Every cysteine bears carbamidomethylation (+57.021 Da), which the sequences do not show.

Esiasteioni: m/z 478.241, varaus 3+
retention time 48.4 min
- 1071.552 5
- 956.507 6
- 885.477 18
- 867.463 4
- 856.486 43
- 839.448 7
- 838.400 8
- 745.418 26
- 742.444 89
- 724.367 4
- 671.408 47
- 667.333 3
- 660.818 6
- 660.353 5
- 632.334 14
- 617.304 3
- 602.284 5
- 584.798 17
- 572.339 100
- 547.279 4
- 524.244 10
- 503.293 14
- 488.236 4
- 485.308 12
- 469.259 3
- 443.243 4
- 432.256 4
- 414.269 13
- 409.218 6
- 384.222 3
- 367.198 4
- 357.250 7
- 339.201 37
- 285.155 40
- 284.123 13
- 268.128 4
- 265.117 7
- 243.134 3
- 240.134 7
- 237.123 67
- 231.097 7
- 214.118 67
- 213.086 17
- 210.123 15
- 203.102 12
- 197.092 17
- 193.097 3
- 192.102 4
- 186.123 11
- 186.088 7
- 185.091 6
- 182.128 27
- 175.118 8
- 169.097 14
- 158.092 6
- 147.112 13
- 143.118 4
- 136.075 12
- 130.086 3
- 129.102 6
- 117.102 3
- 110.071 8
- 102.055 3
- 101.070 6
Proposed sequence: TYPDAPQIDREK
P(correct): 99%
Modifications: none
Monoisotopic mass: 1431.6994 Da
Explained intensity: 19%
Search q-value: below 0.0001
Observed mass: 1431.701 Da
Labelled peaks: 147.112 (y1), 432.256 (y3), 547.279 (y4), 885.477 (y7), 443.243 (y7++), 956.507 (y8), 1071.552 (y9), 584.798 (y10++), 265.117 (b2), 129.102 (y1-H2O), 130.086 (y1-NH3), 867.463 (y7-H2O), 237.123 (a2), 101.070 (immonium Q), 102.055 (immonium E), 136.075 (immonium Y)
Looks chimeric with: VNAVSAGPIK, 2+, precursor 478.28. Ions: 214.118 (b2), 285.155 (b3), 357.250 (y3), 384.222 (b4), 414.269 (y4), 485.308 (y5), 572.339 (y6), 671.408 (y7), 742.444 (y8), 856.486 (y9)

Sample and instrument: Proteins were proteolysed with trypsin. Acquisition: HCD on Orbitrap Exploris 480.